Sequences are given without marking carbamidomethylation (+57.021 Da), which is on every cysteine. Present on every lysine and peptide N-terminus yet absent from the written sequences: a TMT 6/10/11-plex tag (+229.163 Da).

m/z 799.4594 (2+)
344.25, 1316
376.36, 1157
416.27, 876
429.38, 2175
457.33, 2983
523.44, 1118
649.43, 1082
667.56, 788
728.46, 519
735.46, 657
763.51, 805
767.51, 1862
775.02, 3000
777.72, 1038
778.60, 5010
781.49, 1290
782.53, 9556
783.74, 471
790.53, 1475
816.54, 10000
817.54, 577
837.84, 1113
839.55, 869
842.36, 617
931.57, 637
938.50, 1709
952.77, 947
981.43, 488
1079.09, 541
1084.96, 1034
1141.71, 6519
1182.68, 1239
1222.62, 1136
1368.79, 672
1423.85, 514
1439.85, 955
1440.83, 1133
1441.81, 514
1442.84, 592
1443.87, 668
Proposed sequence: GGLPLDGITELAGR (prob. 99%)
Formula: C67[13C]4H121N18[15N]O22; Calculated monoisotopic mass: 1596.9038 Da; Mass error: +0.3 ppm; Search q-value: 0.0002; Source protein: DNA repair protein XRCC3 (XRCC3, O43542); Taxon: Homo sapiens; Precursor neutral mass: 1596.904 Da
Peak assignments:
y4	416.27
y8	816.54
y9	931.57
y11	1141.71
b2	344.25
b3	457.33
b5	667.56
b6	782.53
b7	839.55
b8	952.77
b10	1182.68
b13	1423.85
b5-H2O	649.43
a3	429.38
precursor-H2O++	790.53
y8 isotope	817.54

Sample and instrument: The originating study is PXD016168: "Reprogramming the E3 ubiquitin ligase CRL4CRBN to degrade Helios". The material is from Homo sapiens. Recorded for this sample: run type: fraction series; strain: Jurkat; material: cells; health: T-cell acute lymphoblastic leukemia cell line; time: 4 hours; tmt channels: vehicle (DMSO) x3, ALV1 1 µM, ALV2 1 µM; fraction: 15. The enzyme used for digestion was trypsin. Fragment spectra were generated by CID and measured on Orbitrap Fusion Lumos. The fragment scans are low resolution (about ±0.5 m/z).